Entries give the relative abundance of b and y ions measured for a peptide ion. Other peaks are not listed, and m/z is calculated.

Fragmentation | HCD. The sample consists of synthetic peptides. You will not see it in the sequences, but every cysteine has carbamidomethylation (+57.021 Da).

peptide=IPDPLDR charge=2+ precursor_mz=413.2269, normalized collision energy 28
175.119 = 6 = y1
211.144 = 4 = b2
250.645 = 10 = y4^2
290.146 = 1 = y2
308.158 = 2 = y5^2
326.171 = 4 = b3
356.685 = 100 = y6^2
403.230 = 2 = y3
423.224 = 1 = b4
500.283 = 82 = y4
615.310 = 21 = y5
651.335 = 1 = b6
712.362 = 33 = y6

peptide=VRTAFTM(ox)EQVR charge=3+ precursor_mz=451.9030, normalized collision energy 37
175.119 = 61 = y1
179.116 = 1 = b3^2
214.634 = 1 = b4^2
256.177 = 14 = b2
274.187 = 28 = y2
288.169 = 1 = b5^2
338.692 = 3 = b6^2
339.666 = 1 = y5^2
357.224 = 21 = b3
402.246 = 52 = y3
428.262 = 86 = b4
531.289 = 100 = y4
575.330 = 72 = b5
676.378 = 20 = b6
678.324 = 15 = y5
779.372 = 5 = y6
823.413 = 1 = b7
952.456 = 1 = b8

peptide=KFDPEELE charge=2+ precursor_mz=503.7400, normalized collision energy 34
148.060 = 100 = y1
261.145 = 34 = y2
276.171 = 3 = b2
309.150 = 2 = b5^2
373.671 = 1 = b6^2
390.187 = 1 = y3
391.198 = 36 = b3
488.250 = 5 = b4
616.282 = 4 = y5
617.293 = 27 = b5
746.336 = 70 = b6
859.420 = 17 = b7

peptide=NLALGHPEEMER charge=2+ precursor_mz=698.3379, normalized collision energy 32
175.119 = 17 = y1
228.134 = 44 = b2
299.171 = 18 = b3
549.256 = 12 = y9^2
584.774 = 14 = y10^2
606.336 = 13 = b6
790.340 = 100 = y6
927.399 = 13 = y7
984.420 = 65 = y8
1097.504 = 20 = y9
1168.542 = 13 = y10

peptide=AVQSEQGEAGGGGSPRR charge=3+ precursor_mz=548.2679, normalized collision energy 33
171.113 = 15 = b2
175.119 = 2 = y1
299.171 = 8 = b3
343.688 = 1 = y7^2
372.199 = 6 = y8^2
386.203 = 2 = b4
407.718 = 13 = y9^2
472.239 = 5 = y10^2
500.750 = 36 = y11^2
564.779 = 34 = y12^2
629.300 = 22 = y13^2
672.816 = 100 = y14^2
736.845 = 70 = y15^2
743.391 = 2 = y8

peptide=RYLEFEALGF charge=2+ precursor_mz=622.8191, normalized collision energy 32
166.086 = 60 = y1
223.108 = 51 = y2
336.192 = 6 = y3
419.708 = 6 = b6^2
562.298 = 14 = b4
709.367 = 15 = b5
838.409 = 65 = b6
909.446 = 100 = b7
1022.531 = 38 = b8
1079.552 = 28 = b9

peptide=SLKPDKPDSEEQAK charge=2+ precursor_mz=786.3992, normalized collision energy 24
201.123 = 3 = b2
218.150 = 3 = y2
329.218 = 11 = b3
346.208 = 3 = y3
475.251 = 5 = y4
541.298 = 12 = b5
622.294 = 17 = y11^2
669.393 = 10 = b6
677.828 = 5 = b12^2
686.341 = 35 = y12^2
691.326 = 10 = y6
713.346 = 13 = b13^2
881.473 = 7 = b8
903.405 = 23 = y8
1031.500 = 13 = y9
1226.590 = 4 = b11
1243.580 = 100 = y11
1354.649 = 5 = b12
1371.675 = 3 = y12
1425.686 = 3 = b13

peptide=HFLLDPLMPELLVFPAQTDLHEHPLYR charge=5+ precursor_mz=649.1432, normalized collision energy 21
175.119 = 1 = y1
274.663 = 1 = y4^2
285.135 = 1 = b2
362.195 = 15 = b6^2
398.219 = 1 = b3
418.737 = 11 = b7^2
470.237 = 2 = y11^3
476.243 = 1 = y7^2
484.257 = 6 = b8^2
511.303 = 2 = b4
526.267 = 35 = y13^3
532.784 = 2 = b9^2
532.785 = 2 = y8^2
548.319 = 2 = y4
575.290 = 16 = y14^3
590.299 = 2 = y9^2
597.305 = 1 = b10^2
608.313 = 7 = y15^3
626.330 = 18 = b5
640.823 = 9 = y10^2
646.007 = 4 = y16^3
653.847 = 3 = b11^2
683.702 = 2 = y17^3
685.378 = 1 = y5
704.852 = 7 = y11^2
710.389 = 4 = b12^2
723.382 = 13 = b6
740.371 = 7 = y12^2
759.067 = 100 = y19^3
788.897 = 39 = y13^2
802.747 = 16 = y20^3
814.421 = 1 = y6
836.466 = 60 = b7
862.431 = 23 = y14^2
872.793 = 1 = y22^3
911.965 = 15 = y15^2
967.507 = 33 = b8
968.507 = 25 = y16^2
1025.049 = 6 = y17^2
1089.569 = 1 = b19^2
1089.571 = 1 = y18^2
1193.602 = 1 = b10

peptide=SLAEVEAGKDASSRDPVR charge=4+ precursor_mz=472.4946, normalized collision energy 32
175.119 = 23 = y1
186.124 = 4 = y3^2
201.123 = 64 = b2
272.160 = 6 = b3
371.240 = 88 = y3
396.542 = 2 = y11^3
401.203 = 2 = b4
420.221 = 20 = y12^3
444.238 = 40 = y8^2
463.236 = 17 = y13^3
486.267 = 2 = y4
496.258 = 47 = y14^3
501.752 = 13 = y9^2
539.273 = 15 = y15^3
562.952 = 56 = y16^3
565.799 = 8 = y10^2
594.310 = 54 = y11^2
600.646 = 3 = y17^3
629.829 = 87 = y12^2
694.350 = 100 = y13^2
743.884 = 70 = y14^2
757.373 = 2 = b8
808.405 = 7 = y15^2
843.924 = 2 = y16^2
887.469 = 3 = y8

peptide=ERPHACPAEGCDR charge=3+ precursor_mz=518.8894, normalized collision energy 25
376.169 = 100 = b6^2
402.669 = 67 = y7^2
460.214 = 27 = b8^2
482.684 = 21 = y8^2
507.198 = 22 = y4
520.263 = 15 = b4
524.735 = 21 = b9^2
591.300 = 14 = b5
636.241 = 26 = y5
707.278 = 12 = y6
713.309 = 82 = y12^2
751.330 = 29 = b6
804.331 = 76 = y7
964.361 = 11 = y8

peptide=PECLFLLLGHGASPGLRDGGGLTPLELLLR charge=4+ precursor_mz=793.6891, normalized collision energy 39
175.119 = 61 = y1
227.103 = 100 = b2
288.203 = 9 = y2
387.133 = 85 = b3
401.287 = 8 = y3
427.279 = 10 = y7^2
477.803 = 2 = y8^2
500.217 = 24 = b4
514.371 = 37 = y4
590.813 = 1 = b10^2
643.414 = 15 = y5
710.399 = 23 = y21^3
729.406 = 5 = y22^3
756.498 = 8 = y6
760.370 = 17 = b6
767.101 = 5 = y23^3
773.735 = 1 = b23^3
804.796 = 3 = y24^3
811.983 = 1 = y15^2
840.494 = 3 = y16^2
842.490 = 4 = y25^3
853.551 = 32 = y7
873.454 = 6 = b7
889.020 = 29 = y17^2
891.513 = 4 = y26^3
929.208 = 2 = y27^3
932.536 = 23 = y18^2
954.598 = 6 = y8
968.055 = 22 = y19^2
982.551 = 2 = y28^3
996.565 = 96 = y20^2
1025.566 = 2 = y29^3
1043.559 = 3 = b9
1053.033 = 1 = b21^2
1065.095 = 25 = y21^2
1093.606 = 69 = y22^2
1109.576 = 1 = b22^2
1124.704 = 2 = y10
1150.148 = 37 = y23^2
1181.725 = 2 = y11
1206.690 = 24 = y24^2
1238.747 = 15 = y12
1263.232 = 10 = y25^2
1336.766 = 8 = y26^2
1353.774 = 7 = y13
1393.308 = 2 = y27^2

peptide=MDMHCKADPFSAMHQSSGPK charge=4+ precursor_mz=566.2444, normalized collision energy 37
147.113 = 56 = y1
244.166 = 35 = y2
247.075 = 42 = b2
301.187 = 36 = y3
370.688 = 40 = y7^2
388.219 = 22 = y4
425.205 = 10 = y12^3
436.208 = 17 = y8^2
437.672 = 7 = b7^2
471.727 = 11 = y9^2
475.251 = 57 = y5
495.186 = 37 = b8^2
515.174 = 13 = b4
515.243 = 67 = y10^2
588.777 = 31 = y11^2
603.310 = 83 = y6
617.246 = 8 = b10^2
628.954 = 17 = y17^3
637.303 = 85 = y12^2
694.817 = 10 = y13^2
696.281 = 16 = b12^2
740.369 = 100 = y7
761.801 = 7 = b13^2
871.409 = 50 = y8
942.446 = 29 = y9
989.364 = 15 = b8
1029.478 = 59 = y10
1176.547 = 17 = y11
1273.599 = 16 = y12